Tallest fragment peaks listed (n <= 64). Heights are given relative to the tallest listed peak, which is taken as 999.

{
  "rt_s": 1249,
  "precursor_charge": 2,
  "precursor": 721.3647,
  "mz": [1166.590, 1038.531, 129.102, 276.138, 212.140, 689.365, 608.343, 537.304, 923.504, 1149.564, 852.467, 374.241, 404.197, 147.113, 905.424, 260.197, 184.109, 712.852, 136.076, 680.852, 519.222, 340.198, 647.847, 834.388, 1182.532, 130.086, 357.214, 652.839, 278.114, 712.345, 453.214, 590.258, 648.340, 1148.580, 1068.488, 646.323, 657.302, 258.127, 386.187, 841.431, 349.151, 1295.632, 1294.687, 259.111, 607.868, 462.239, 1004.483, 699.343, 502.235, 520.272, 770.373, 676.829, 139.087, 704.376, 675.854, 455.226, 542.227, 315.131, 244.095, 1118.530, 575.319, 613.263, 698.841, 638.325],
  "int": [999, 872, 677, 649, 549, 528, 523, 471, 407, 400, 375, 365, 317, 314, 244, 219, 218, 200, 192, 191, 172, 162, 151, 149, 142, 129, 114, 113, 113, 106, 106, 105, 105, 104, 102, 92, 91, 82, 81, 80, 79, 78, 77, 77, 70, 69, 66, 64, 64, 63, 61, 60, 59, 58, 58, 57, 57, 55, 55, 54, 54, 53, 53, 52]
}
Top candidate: M[Oxidation]KQDAMLAYNLK, almost certain, 99%
Modifications: oxidation on M1
Chemical formula: C62H104N16O19S2
Monoisotopic mass: 1440.7105 Da
Cleavages seen: 10 of 11
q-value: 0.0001
From protein: Large ribosomal subunit protein uL11 (rpl11, P62445)
Location: 109-120
Neutral mass: 1440.715 Da
Stretches of unproven order: M6-L7
Explained peaks:
- y10, 1166.590
- y9, 1038.531
- y1-H2O, 129.102
- b2, 276.138
- b2-CH4SO, 212.140
- p-CH4SO++, 689.365
- y5, 608.343
- y4, 537.304
- y8, 923.504
- y10-NH3, 1149.564
- y7, 852.467
- y3, 374.241
- b3, 404.197
- y1, 147.113
- b8, 905.424
- y2, 260.197
- p-NH3++, 712.852
- Y immonium, 136.076
- b4, 519.222
- b3-CH4SO, 340.198
- y11++, 647.847
- b7, 834.388
- b10, 1182.532
- y1-NH3, 130.086
- y3-NH3, 357.214
- internal-YN, 278.114
- b8++, 453.214
- b5, 590.258
- y10-H2O, 1148.580
- b9, 1068.488
- b6-CH4SO, 657.302
- b2-H2O, 258.127
- b3-H2O, 386.187
- b8-CH4SO, 841.431
- internal-AYN, 349.151
- y11, 1294.687
- b2-NH3, 259.111
- internal-LAYN, 462.239
- b9-CH4SO, 1004.483
- b4-CH4SO, 455.226
- internal-QDA, 315.131
- internal-QD, 244.095
- b10-CH4SO, 1118.530

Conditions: The study covers Nitratidesulfovibrio vulgaris str. Hildenborough and Methanococcus maripaludis S2. Digested with trypsin. Spectra were recorded on Orbitrap Exploris 480 using HCD fragmentation.